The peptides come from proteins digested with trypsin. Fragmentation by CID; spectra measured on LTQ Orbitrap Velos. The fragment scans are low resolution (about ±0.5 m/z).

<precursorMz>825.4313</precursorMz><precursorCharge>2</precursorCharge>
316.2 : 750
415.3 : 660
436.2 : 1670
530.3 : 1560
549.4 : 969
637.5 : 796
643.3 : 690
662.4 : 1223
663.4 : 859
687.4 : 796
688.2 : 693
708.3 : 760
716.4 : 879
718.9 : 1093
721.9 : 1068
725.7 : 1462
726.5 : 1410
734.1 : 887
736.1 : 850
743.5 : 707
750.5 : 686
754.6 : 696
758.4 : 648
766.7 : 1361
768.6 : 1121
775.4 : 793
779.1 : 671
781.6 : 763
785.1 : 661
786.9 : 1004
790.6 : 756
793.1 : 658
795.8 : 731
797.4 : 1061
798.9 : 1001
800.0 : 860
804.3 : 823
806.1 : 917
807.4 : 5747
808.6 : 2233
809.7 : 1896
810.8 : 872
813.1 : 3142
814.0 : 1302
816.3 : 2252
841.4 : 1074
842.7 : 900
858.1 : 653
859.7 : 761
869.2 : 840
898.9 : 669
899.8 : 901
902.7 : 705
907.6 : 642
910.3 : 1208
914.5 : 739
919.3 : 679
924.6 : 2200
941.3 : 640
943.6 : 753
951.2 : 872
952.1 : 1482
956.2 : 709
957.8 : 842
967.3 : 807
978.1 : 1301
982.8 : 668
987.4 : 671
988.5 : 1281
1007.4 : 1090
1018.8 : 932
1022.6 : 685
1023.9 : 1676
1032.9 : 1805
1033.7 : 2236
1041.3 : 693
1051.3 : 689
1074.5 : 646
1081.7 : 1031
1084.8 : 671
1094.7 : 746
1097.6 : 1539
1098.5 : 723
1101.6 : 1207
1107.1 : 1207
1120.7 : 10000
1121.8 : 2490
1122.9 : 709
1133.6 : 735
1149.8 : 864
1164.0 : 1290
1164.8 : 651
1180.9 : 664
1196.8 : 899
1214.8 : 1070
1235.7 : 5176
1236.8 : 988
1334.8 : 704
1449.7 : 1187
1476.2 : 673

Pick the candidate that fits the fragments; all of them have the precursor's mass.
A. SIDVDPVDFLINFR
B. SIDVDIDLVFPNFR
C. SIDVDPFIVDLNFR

Answer: A
Compare the matched b and y ions: 21 for A, 16 for B and 15 for C.

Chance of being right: 0.99
Explained peaks: b_3 = 316.2, b_4 = 415.3, y_3 = 436.2, b_5 = 530.3, y_4 = 549.4, y_5 = 662.4, y_12++ = 725.7, b_8 = 841.4, y_7-NH3 = 907.6, y_7 = 924.6, b_9 = 988.5, b_10 = 1101.6, y_9 = 1120.7, y_9 13C = 1121.8, b_11-H2O = 1196.8, b_11 = 1214.8, y_10 = 1235.7, y_10 13C = 1236.8, y_11 = 1334.8, y_12 = 1449.7